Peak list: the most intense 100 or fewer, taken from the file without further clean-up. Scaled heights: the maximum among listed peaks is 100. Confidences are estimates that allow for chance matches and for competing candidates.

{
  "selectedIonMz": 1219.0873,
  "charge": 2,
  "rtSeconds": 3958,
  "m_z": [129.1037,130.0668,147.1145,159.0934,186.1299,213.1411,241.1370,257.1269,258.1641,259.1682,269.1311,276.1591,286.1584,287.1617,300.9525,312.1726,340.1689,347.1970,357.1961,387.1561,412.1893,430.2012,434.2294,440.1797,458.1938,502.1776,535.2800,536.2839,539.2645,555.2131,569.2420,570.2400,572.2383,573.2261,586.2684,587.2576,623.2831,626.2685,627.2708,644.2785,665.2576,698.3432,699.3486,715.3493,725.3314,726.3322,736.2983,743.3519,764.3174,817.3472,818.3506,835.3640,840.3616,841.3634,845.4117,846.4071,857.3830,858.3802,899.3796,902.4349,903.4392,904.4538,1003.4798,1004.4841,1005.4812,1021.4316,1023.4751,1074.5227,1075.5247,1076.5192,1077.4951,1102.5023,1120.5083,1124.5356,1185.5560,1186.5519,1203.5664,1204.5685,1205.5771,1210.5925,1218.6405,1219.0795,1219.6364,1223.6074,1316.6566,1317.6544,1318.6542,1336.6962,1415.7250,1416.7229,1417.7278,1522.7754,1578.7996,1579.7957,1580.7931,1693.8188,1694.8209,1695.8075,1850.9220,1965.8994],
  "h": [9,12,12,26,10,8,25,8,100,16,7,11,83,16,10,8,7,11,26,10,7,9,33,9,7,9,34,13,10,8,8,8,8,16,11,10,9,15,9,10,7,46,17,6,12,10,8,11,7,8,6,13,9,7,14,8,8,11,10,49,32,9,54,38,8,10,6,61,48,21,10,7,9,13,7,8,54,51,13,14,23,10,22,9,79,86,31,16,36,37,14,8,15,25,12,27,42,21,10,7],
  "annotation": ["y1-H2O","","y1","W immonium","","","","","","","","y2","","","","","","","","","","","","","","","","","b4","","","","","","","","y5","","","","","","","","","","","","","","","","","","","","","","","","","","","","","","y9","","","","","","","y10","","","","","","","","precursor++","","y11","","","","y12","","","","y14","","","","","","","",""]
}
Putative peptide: (-17.03)-QQLWDNM(+15.99)SVLVTDATLSEMEK
Confidence: 90%
Modifications: cyclisation to pyroglutamate on the N-terminus and oxidation on M7
Formula: C104H165N25O38S2
Matched intensity: 7%
Cleavages seen: 9 of 20
From protein: Bacteriocin immunity protein (KII88_04695, A0AB35FZ65)
Protein positions: 6-26
Organism: Leuconostoc gelidum
Order taken from the database: Q1-W4, D5-M7, S8-V9, D13-L16, S17-M19
Further peaks fit a co-eluting peptide: WVANDGVDYVLEATGFYTSAEK (2+, m/z 1218.09): b2 286.16, y3 347.20, b3 357.20, y4 434.23, y5 535.28, b5 586.27, y6 698.34, y7 845.41, b8 857.38, y8 902.43, y9 1003.48, y10 1074.52, y11 1203.57, y12 1316.66, y13 1415.73, y15 1693.82

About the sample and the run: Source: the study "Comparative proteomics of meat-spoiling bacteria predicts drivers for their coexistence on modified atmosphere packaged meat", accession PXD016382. Sample details: material: bacterial cells; medium: meat simulation medium; time: exponential growth phase. Digestion of the proteins employed trypsin. Fragment spectra were generated by HCD and measured on Q Exactive HF-X.